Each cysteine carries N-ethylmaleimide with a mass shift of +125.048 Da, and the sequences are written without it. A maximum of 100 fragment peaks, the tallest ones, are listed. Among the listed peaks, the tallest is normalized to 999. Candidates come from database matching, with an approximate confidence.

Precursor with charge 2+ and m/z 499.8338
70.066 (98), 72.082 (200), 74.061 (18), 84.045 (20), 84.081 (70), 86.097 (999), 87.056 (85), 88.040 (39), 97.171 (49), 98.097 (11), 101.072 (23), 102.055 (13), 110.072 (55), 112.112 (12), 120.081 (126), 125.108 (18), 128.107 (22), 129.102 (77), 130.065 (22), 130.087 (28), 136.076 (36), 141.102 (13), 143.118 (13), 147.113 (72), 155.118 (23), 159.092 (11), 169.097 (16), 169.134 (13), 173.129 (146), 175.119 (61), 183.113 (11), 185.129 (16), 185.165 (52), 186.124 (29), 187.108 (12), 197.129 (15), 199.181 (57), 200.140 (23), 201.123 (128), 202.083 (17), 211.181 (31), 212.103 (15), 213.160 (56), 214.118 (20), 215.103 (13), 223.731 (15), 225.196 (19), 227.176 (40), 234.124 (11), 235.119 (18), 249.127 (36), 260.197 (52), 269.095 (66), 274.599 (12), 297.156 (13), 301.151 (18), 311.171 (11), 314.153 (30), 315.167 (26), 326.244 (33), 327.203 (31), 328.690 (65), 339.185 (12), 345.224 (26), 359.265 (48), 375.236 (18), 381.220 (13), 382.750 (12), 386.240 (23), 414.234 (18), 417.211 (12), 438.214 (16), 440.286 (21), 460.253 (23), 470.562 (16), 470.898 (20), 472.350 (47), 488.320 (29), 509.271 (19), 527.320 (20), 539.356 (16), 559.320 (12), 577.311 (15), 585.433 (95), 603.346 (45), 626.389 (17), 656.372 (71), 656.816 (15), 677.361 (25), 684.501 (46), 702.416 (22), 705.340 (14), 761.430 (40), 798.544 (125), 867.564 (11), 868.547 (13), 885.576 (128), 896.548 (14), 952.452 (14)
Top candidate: LSNVLLVLK - near certain, 99%
Precursor mass error: -0.5 ppm
Explained intensity: 63%
Bonds covered: 8 of 8
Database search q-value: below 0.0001
Source protein: Midasin (Dmel\CG13185, A8DYB0)
Protein positions: 4519-4527
Organism: Drosophila melanogaster
Precursor neutral mass: 997.653 Da
Fragment ions:
imm V	72.082
imm K-NH3	84.081
imm L/I	86.097
imm N	87.056
y1-H2O	129.102
y1-NH3	130.087
y1	147.113
a2	173.129
b2-H2O	183.113
internal-VL-CO	185.165
internal-NV-CO	186.124
internal-LL-CO	199.181
b2	201.123
internal-SN	202.083
internal-VL	213.160
internal-NV	214.118
internal-LL	227.176
y2	260.197
b3-H2O	297.156
internal-SNV	301.151
b3	315.167
internal-VLL	326.244
internal-NVL	327.203
y3	359.265
a4	386.240
b4	414.234
internal-NVLL	440.286
y4	472.350
b5	527.320
y5	585.433
y6	684.501
y7	798.544
y8-H2O	867.564
y8-NH3	868.547
y8	885.576

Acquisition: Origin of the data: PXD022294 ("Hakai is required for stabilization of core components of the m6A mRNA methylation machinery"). The material is from Drosophila melanogaster. Sample details: strain: S2R+; material: cells; genotype: control knockdown (lacZ dsRNA). The proteins were cleaved with trypsin. Tandem mass spectra were obtained on Q Exactive Plus by means of HCD fragmentation.